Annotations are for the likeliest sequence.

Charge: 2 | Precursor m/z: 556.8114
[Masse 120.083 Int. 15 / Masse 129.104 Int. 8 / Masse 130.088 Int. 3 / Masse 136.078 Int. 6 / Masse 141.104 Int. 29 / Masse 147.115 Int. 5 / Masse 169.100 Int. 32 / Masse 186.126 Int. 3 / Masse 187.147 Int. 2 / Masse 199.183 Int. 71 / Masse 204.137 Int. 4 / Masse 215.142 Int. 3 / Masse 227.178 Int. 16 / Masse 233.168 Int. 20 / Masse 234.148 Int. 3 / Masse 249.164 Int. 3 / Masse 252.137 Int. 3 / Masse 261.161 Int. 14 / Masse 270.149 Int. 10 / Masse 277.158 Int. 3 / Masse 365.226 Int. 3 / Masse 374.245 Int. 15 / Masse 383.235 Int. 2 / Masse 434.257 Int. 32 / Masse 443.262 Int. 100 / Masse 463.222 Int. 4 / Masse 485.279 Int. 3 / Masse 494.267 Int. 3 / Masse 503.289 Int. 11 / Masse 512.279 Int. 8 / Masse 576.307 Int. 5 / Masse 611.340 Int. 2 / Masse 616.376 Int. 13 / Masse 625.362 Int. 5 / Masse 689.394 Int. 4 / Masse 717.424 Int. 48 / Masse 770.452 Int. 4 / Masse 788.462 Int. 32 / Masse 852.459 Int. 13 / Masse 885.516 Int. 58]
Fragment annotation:
233.168 a2
120.083 F immonium
261.161 b2
852.459 y7
129.104 y1-H2O
136.078 Y immonium
576.307 y5
147.115 y1
463.222 y4
689.394 y6
130.088 y1-NH3
234.148 y2
Proposed peptide: FIYLINDSK (90%)
Modifications: none | Calculated mass: 1111.5914 Da | Bonds covered: 6 of 8 | Order not fixed by the main ion series: F1-I2, N6-D7
Another precursor seems to contribute: LIPATLELGGK, 2+, precursor 556.35. Ions: y2 204.137, b2 227.178, y4 374.245, y5 503.289, y6 616.376, y7 717.424, y8 788.462, y9 885.516

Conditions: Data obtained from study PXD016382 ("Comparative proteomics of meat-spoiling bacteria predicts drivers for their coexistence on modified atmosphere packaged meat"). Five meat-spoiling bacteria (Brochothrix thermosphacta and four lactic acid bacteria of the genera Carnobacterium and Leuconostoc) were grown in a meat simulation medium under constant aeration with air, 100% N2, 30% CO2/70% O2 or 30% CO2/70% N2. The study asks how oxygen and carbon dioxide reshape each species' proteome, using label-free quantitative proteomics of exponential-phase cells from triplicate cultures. Sample conditions: material: bacterial cells; medium: meat simulation medium; time: exponential growth phase. The protease here was trypsin. Spectra were recorded on Q Exactive HF-X using HCD fragmentation.